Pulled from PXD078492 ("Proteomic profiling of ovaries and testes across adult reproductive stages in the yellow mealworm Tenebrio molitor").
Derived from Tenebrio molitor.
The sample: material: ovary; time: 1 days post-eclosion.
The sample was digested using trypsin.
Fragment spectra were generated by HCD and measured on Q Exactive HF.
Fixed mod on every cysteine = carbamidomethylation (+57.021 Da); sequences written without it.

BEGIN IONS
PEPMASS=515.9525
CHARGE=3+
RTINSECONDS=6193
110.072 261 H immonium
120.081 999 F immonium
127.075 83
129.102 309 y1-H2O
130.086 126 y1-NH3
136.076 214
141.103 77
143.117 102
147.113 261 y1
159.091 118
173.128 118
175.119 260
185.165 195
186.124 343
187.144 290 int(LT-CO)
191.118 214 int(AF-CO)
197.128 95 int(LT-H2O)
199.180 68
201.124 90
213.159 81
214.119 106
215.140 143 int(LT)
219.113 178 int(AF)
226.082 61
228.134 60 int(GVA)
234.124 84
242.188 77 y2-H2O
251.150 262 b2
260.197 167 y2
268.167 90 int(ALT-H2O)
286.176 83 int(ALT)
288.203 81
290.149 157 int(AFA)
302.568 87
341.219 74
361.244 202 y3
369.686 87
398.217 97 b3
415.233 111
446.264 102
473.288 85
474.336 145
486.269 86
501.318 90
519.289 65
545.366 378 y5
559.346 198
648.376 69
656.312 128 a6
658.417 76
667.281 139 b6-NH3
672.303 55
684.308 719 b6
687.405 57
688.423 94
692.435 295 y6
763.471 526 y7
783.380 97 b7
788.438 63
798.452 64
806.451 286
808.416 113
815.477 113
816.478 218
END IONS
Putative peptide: LHFDNGVAFALTLK [firm]
Elemental formula: C73H112N18O19; Error: +0.4 ppm; Intensity explained: 59%; Bonds covered: 9 of 13; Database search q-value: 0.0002; Order not shown by the fragments: L1-H2, D4-G6, A10-L11